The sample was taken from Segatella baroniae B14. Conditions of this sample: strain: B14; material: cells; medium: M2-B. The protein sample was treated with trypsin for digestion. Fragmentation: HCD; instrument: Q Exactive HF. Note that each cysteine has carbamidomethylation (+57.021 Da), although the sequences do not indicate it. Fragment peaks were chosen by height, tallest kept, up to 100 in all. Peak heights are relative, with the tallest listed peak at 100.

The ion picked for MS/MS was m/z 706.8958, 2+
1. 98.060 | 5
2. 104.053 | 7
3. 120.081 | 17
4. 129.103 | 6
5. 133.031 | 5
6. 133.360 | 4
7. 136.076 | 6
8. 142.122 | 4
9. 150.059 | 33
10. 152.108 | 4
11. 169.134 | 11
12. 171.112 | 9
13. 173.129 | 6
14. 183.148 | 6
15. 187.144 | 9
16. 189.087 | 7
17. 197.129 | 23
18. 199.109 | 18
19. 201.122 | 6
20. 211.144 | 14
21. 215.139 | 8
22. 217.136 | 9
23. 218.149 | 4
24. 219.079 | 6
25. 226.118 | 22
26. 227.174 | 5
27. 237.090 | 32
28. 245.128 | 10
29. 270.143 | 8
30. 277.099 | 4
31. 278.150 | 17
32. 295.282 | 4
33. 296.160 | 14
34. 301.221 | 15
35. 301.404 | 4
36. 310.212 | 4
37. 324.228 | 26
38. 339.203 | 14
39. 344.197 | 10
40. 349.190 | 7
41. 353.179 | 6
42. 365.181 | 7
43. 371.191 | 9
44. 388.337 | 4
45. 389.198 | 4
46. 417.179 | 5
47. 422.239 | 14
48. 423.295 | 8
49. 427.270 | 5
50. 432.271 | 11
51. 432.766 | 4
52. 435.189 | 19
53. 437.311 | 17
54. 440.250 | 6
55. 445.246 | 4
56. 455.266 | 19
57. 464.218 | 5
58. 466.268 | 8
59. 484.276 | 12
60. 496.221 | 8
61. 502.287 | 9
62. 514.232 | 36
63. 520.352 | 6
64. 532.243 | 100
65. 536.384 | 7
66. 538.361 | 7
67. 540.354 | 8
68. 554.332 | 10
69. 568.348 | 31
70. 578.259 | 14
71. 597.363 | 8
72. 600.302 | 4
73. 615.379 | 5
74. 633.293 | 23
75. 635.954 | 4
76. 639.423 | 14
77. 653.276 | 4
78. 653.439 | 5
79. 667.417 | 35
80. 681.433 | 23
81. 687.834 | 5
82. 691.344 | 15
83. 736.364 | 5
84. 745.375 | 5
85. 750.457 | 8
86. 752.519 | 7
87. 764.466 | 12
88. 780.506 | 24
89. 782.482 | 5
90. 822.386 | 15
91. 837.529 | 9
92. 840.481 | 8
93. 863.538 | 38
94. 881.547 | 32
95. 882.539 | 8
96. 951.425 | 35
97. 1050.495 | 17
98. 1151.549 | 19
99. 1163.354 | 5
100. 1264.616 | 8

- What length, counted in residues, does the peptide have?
  13 residues in total.

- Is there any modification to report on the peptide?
  No reportable modification.

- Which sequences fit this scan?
  VPFPLLITPPTSM, probability 0.99

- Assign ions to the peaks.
  104.05 → M immonium
120.08 → F immonium
150.06 → y1+
169.13 → a2+
197.13 → b2+
219.08 → y2-H2O+
237.09 → y2+
278.15 → internal-TPP-H2O
296.16 → internal-TPP
324.23 → internal-PLL
344.20 → b3+
417.18 → y4-H2O+
435.19 → y4+
437.31 → internal-PLLI
455.27 → internal-PFPL
514.23 → y5-H2O+
532.24 → y5+
538.36 → internal-PLLIT
554.33 → b5+
568.35 → internal-PFPLL
633.29 → y6+
639.42 → a6+
667.42 → b6+
681.43 → internal-PFPLLI
780.51 → b7+
863.54 → b8-H2O+
881.55 → b8+

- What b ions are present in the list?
  b2, b3, b5, b6, b7 and b8.

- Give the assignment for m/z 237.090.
  The ion at m/z 237.090 is y2+, corresponding to the last 2 residues (SM), charge 1+.